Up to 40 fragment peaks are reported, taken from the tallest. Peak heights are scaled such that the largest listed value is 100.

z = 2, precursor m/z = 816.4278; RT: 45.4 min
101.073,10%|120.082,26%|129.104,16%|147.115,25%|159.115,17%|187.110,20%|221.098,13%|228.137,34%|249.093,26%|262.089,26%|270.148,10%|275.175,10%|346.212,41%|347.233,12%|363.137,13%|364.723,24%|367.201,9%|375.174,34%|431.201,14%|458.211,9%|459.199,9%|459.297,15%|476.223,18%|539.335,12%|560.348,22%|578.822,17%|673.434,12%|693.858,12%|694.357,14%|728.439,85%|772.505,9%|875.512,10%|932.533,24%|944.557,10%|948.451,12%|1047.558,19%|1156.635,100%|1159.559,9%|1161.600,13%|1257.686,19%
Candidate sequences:
1. INM[+15.9949]TPDGDVLTIAQK (secure, 99%)
Modifications: oxidation on M3; Monoisotopic mass: 1630.8236 Da; Error: +10.7 ppm; Bonds covered: 11 of 14; Protein's organism: Leuconostoc gelidum; Observed mass: 1630.841 Da; Residues whose order the peaks leave open: I1-N2, P5-D6, G7-D8
Annotation: 101.073: Imm-Q; 129.104: y1-H2O; 147.115: y1; 221.098: int(M[+15.9949]T-CO); 228.137: b2; 249.093: int(M[+15.9949]T); 262.089: int(NM[+15.9949]); 275.175: y2; 346.212: y3; 363.137: int(NM[+15.9949]T); 375.174: b3; 458.211: b4-H2O; 459.199: b4-NH3; 459.297: y4; 476.223: b4; 560.348: y5; 578.822: y11++; 673.434: y6; 693.858: y13-H2O++; 694.357: y13-NH3++; 772.505: y7; 944.557: y9; 1156.635: y11; 1257.686: y12

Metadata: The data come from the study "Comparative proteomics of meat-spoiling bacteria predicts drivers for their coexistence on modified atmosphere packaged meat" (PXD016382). Recorded for this sample: material: bacterial cells; medium: meat simulation medium; time: exponential growth phase. Protein digestion was performed with trypsin. Instrument = Q Exactive HF-X; fragmentation = HCD.